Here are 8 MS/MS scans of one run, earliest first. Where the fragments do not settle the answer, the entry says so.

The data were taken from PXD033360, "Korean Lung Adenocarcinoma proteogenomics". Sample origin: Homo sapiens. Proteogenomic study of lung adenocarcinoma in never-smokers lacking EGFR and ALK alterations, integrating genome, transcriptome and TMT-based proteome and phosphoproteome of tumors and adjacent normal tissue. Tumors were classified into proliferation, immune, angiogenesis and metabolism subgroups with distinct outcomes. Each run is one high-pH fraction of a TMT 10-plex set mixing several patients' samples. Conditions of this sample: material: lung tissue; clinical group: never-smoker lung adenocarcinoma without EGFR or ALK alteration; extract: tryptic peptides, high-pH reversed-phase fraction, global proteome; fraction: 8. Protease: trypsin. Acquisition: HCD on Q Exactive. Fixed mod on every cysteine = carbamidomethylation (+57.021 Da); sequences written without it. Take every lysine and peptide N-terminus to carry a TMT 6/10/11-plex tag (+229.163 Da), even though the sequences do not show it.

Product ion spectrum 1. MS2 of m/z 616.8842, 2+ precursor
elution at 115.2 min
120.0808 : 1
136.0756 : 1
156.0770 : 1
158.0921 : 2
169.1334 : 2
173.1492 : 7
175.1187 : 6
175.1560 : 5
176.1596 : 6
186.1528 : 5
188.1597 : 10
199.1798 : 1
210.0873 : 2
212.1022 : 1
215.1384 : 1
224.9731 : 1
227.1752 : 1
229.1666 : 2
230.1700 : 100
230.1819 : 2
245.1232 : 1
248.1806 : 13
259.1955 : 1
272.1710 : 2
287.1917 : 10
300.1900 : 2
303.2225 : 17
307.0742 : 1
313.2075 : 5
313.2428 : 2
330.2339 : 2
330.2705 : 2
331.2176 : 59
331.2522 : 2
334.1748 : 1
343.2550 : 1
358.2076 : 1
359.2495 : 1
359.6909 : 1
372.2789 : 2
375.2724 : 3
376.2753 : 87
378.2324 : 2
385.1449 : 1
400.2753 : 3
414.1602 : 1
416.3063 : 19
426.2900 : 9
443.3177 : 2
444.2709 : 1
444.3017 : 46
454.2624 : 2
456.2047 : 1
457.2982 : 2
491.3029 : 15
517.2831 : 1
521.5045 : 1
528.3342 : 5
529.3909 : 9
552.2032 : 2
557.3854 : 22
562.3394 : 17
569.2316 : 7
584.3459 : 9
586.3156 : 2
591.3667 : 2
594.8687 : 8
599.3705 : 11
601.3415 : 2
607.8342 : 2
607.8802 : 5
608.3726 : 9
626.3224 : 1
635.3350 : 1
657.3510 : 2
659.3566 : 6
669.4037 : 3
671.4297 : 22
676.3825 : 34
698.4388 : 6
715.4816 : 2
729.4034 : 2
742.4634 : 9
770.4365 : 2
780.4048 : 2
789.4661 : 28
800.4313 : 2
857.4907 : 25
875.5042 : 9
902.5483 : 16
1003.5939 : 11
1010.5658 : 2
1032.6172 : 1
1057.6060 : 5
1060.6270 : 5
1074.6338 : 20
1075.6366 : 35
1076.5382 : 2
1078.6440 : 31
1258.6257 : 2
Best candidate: TIINADK
Assignment confidence: 99%
Fragment ions:
ion	m/z
int II-CO	199.1798
int II	227.1752
intact tag	230.1700
a1	303.2225
b1	331.2176
y1-NH3	359.2495
y1	376.2753
a2	416.3063
b2-H2O	426.2900
b2	444.3017
y2	491.3029
a3	529.3909
b3	557.3854
y3	562.3394
prec-H2O++	607.8802
prec-NH3++	608.3726
y4-NH3	659.3566
b4	671.4297
y4	676.3825
b5	742.4634
y5	789.4661
b6	857.4907
y6	902.5483

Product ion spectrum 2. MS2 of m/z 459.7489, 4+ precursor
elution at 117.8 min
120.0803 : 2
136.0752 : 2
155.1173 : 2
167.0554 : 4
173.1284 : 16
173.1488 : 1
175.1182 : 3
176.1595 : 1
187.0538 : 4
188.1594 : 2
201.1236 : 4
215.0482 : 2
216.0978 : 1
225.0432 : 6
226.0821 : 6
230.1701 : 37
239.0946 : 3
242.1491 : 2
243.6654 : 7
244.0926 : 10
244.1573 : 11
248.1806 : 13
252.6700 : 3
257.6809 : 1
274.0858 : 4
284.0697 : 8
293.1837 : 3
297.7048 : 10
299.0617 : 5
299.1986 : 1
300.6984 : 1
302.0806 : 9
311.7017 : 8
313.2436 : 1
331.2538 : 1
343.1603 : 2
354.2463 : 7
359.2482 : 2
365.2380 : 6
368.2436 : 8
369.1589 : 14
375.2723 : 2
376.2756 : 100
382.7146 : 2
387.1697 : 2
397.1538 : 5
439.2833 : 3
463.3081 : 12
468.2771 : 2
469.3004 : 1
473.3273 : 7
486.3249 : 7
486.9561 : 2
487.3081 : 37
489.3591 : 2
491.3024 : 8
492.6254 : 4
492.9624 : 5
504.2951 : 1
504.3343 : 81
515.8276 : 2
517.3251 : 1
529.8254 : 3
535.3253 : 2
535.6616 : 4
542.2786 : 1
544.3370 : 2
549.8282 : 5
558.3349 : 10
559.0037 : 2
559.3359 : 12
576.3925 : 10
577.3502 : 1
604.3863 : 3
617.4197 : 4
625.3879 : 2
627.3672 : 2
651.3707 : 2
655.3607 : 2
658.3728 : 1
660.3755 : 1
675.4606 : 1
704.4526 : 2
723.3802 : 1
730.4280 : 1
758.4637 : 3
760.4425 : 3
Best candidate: unassigned

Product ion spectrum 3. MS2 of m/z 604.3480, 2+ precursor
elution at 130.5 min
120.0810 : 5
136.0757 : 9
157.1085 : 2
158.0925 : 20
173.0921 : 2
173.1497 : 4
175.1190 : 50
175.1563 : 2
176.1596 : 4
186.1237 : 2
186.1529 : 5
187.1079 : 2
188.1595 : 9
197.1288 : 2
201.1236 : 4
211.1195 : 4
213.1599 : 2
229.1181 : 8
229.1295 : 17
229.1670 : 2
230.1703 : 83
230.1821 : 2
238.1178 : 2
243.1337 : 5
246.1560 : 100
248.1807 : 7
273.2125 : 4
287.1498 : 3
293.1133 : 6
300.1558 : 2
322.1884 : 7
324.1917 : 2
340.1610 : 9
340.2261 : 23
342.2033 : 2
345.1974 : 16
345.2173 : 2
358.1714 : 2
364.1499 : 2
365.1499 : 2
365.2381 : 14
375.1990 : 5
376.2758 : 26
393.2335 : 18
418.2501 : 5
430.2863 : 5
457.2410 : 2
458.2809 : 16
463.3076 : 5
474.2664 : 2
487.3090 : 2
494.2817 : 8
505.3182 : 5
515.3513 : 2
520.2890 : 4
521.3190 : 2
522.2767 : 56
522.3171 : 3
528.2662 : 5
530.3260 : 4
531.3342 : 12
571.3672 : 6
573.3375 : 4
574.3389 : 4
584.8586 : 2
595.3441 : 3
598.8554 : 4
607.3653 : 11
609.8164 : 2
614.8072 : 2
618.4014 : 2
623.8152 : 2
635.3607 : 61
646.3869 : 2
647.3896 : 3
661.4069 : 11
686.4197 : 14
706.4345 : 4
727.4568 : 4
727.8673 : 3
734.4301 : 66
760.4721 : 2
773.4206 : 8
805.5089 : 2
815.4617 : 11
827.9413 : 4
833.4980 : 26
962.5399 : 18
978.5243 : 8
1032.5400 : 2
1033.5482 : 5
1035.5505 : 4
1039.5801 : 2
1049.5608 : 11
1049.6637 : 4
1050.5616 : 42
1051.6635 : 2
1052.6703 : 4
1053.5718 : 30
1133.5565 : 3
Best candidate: YEIVVEAR
Assignment confidence: 99%
Fragment ions:
ion	m/z
immonium Y	136.0757
y1-H2O	157.1085
y1-NH3	158.0925
y1	175.1190
int VE-CO	201.1236
int IV	213.1599
int VE	229.1181
y2-NH3	229.1295
intact tag	230.1703
int EI	243.1337
y2	246.1560
int VEA	300.1558
int EIV-H2O	324.1917
int EIV	342.2033
y3-NH3	358.1714
a1	365.2381
y3	375.1990
b1	393.2335
y4-NH3	457.2410
y4	474.2664
a2	494.2817
b2	522.2767
y5	573.3375
prec-H2O++	595.3441
a3	607.3653
b3	635.3607
y6	686.4197
a4	706.4345
b4	734.4301
y7	815.4617
b5	833.4980
b6	962.5399

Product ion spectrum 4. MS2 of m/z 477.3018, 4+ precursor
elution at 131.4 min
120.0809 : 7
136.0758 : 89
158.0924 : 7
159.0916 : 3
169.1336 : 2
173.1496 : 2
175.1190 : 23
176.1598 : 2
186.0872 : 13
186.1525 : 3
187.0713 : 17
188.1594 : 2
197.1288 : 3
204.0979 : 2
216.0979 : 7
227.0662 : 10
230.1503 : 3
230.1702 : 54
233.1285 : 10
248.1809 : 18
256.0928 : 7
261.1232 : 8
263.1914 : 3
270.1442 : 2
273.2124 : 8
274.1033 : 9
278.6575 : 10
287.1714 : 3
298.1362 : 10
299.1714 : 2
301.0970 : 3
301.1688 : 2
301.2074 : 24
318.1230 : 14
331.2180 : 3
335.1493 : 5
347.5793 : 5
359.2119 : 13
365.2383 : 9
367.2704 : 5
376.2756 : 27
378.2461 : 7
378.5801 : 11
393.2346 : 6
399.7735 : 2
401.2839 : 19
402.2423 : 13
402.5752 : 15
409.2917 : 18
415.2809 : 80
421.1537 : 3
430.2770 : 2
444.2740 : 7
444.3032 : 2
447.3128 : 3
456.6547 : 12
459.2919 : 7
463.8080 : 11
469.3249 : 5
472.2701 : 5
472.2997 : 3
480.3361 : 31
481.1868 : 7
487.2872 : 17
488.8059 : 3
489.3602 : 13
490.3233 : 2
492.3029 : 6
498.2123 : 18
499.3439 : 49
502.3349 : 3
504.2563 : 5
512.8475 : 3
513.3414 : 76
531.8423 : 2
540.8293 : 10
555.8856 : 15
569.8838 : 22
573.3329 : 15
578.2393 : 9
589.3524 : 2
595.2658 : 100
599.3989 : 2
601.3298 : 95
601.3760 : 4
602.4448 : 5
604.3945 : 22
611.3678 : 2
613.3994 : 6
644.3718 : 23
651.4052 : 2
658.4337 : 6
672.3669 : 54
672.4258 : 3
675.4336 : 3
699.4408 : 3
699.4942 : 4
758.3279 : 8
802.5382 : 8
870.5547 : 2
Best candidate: no confident match

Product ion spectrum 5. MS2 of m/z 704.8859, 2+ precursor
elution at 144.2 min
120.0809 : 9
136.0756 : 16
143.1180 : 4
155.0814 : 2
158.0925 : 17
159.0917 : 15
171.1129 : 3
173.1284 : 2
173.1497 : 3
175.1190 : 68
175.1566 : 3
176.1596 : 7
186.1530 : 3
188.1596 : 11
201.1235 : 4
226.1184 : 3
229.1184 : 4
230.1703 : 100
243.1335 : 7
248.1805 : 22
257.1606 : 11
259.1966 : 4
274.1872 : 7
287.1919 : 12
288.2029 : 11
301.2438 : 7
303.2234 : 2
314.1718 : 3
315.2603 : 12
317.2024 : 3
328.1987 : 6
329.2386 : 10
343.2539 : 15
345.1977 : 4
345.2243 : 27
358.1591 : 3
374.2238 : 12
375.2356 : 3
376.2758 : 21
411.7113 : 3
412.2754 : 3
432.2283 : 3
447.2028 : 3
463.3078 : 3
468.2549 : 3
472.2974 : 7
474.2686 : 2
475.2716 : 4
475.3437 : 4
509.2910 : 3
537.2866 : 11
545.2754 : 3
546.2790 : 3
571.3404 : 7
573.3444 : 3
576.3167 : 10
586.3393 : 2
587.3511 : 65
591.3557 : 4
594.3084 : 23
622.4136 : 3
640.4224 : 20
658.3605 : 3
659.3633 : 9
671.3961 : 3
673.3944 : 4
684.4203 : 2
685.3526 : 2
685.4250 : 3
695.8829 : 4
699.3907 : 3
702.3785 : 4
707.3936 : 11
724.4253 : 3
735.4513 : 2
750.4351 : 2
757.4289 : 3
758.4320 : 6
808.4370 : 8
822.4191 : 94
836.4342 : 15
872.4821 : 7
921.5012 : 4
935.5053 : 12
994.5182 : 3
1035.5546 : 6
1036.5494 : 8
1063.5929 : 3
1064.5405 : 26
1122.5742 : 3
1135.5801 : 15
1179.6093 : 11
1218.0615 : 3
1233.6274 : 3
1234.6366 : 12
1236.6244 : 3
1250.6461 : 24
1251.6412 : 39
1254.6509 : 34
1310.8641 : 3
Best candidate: GSYGLDLEAVR
Assignment confidence: 99%
Fragment ions:
ion	m/z
immonium Y	136.0756
int GL-CO	143.1180
y1-NH3	158.0925
int GL	171.1129
y1	175.1190
int LD-CO	201.1235
int LD	229.1184
intact tag	230.1703
int LE	243.1335
y2-NH3	257.1606
a1	259.1966
y2	274.1872
b1	287.1919
int LEA	314.1718
y3-NH3	328.1987
y3	345.2243
int DLE	358.1591
b2	374.2238
y4	474.2686
a3	509.2910
b3	537.2866
y5	587.3511
b4	594.3084
y6-NH3	685.3526
prec-H2O++	695.8829
y6	702.3785
b5	707.3936
b6	822.4191
y8	872.4821
b7	935.5053
y9	1035.5546
a8	1036.5494
b8	1064.5405
y10	1122.5742
b9	1135.5801

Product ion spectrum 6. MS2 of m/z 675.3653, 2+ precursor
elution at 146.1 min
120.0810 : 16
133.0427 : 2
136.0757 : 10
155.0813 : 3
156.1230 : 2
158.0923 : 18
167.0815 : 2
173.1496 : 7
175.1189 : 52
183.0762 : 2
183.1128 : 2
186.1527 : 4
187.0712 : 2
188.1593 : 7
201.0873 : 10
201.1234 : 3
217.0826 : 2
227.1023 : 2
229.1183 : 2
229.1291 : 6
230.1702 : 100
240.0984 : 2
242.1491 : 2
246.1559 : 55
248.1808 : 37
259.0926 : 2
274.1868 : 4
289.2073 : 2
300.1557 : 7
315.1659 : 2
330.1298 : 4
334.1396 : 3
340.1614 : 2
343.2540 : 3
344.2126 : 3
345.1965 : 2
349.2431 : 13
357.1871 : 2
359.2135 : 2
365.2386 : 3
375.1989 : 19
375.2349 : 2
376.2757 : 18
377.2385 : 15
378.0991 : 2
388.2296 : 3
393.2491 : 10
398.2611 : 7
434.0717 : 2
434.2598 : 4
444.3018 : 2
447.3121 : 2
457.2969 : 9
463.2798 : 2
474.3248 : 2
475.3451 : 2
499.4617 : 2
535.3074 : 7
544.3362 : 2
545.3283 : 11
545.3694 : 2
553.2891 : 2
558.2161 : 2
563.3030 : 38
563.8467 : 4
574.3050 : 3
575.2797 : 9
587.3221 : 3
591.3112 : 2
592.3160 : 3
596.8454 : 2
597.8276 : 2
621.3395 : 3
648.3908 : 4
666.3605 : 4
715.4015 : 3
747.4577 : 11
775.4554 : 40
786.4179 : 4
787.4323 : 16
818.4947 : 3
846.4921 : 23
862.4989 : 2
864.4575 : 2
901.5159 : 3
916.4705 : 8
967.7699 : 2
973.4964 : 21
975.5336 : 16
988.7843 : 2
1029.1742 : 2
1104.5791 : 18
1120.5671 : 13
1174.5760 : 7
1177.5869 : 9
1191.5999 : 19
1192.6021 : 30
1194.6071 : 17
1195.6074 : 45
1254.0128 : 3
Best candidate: FGELVAEEAR
Assignment confidence: 99%
Fragment ions:
ion	m/z
immonium F	120.0810
y1-NH3	158.0923
y1	175.1189
int AE-H2O	183.0762
int GE	187.0712
int AE	201.0873
y2-NH3	229.1291
intact tag	230.1702
y2	246.1559
int EE	259.0926
int GEL	300.1557
int AEE	330.1298
a1	349.2431
y3-H2O	357.1871
y3	375.1989
b1	377.2385
b2	434.2598
a3	535.3074
b3	563.3030
y5	575.2797
prec-H2O++	666.3605
a5	747.4577
b5	775.4554
y7	787.4323
a6	818.4947
b6	846.4921
y8	916.4705
y9	973.4964
b7	975.5336
b8	1104.5791

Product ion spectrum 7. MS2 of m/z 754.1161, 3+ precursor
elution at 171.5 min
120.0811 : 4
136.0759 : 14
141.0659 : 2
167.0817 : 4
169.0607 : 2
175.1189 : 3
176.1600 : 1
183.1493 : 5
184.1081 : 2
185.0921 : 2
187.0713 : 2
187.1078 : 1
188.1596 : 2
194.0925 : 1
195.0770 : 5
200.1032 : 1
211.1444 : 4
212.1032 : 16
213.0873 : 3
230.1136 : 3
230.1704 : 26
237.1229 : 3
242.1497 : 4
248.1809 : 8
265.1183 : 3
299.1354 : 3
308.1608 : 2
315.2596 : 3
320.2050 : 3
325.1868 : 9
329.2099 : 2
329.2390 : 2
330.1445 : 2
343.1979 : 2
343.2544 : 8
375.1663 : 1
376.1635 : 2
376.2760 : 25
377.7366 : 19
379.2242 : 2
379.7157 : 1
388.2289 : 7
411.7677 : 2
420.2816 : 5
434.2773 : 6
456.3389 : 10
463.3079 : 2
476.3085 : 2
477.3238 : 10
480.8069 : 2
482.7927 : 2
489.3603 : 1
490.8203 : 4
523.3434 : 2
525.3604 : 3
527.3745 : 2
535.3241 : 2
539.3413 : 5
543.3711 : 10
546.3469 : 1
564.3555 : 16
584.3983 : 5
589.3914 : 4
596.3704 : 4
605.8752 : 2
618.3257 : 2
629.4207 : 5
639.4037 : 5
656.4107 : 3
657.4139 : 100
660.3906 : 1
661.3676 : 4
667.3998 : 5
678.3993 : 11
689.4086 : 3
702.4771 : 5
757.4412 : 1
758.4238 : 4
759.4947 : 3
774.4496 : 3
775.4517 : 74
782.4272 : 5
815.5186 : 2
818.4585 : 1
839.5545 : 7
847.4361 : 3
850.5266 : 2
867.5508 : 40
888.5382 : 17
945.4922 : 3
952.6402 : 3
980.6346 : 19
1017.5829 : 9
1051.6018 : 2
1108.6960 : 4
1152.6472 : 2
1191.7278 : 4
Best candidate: LLSNPLLQTYLPNSTK
Assignment confidence: 99%
Fragment ions:
ion	m/z
immonium Y	136.0759
int PL-CO	183.1493
int NP-CO	184.1081
int PL	211.1444
int NP	212.1032
int QT	230.1136
intact tag	230.1704
int TY-CO	237.1229
int LQ	242.1497
int TY	265.1183
int SNP	299.1354
a1	315.2596
int NPL	325.1868
int LQT	343.1979
b1	343.2544
y1	376.2760
y5-H2O++	379.2242
y5-NH3++	379.7157
y5++	388.2289
b2	456.3389
y2	477.3238
b3-H2O	525.3604
b3	543.3711
y3-H2O	546.3469
y3	564.3555
a4	629.4207
b4-H2O	639.4037
b4	657.4139
y4-H2O	660.3906
y4-NH3	661.3676
y4	678.3993
y5-H2O	757.4412
y5-NH3	758.4238
y5	775.4517
a6	839.5545
b6-NH3	850.5266
b6	867.5508
y6	888.5382
a7	952.6402
b7	980.6346
y7	1051.6018
b8	1108.6960
y8	1152.6472
b9-H2O	1191.7278

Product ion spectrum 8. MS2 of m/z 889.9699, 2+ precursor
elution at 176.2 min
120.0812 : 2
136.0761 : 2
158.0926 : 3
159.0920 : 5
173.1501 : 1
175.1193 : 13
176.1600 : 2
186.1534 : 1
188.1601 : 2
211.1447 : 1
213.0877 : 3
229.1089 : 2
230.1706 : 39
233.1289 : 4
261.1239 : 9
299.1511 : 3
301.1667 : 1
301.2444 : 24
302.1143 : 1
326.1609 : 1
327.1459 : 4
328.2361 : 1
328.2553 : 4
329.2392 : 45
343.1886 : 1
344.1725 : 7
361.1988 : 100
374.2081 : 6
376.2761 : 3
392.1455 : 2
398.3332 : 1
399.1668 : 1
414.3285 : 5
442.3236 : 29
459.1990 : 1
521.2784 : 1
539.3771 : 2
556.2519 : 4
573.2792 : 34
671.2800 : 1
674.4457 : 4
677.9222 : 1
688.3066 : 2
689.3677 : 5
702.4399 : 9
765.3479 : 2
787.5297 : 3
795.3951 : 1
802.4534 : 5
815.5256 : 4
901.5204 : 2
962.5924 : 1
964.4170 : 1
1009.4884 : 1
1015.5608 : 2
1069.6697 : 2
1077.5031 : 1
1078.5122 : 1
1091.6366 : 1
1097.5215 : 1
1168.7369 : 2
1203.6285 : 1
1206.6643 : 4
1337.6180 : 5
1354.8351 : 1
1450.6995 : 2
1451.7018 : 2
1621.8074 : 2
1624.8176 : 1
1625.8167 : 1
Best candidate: VLPYIFEDPDWR
Assignment confidence: 99%
Fragment ions:
ion	m/z
immonium F	120.0812
immonium Y	136.0761
y1-NH3	158.0926
immonium W	159.0920
y1	175.1193
int LP	211.1447
int DP	213.0877
intact tag	230.1706
int PY-CO	233.1289
int PY	261.1239
a1	301.2444
int DW	302.1143
b1	329.2392
y2-H2O	343.1886
y2-NH3	344.1725
y2	361.1988
int LPY	374.2081
int FED	392.1455
int PDW	399.1668
a2	414.3285
b2	442.3236
y3-NH3	459.1990
int PYIF	521.2784
b3	539.3771
y4-NH3	556.2519
y4	573.2792
y5-NH3	671.2800
a4	674.4457
y5	688.3066
b4	702.4399
int PYIFED	765.3479
a5	787.5297
b5	815.5256
b6	962.5924
y7	964.4170
y8	1077.5031
y8 isotope	1078.5122
b7	1091.6366
b8	1206.6643
y10	1337.6180
y11	1450.6995
y11 isotope	1451.7018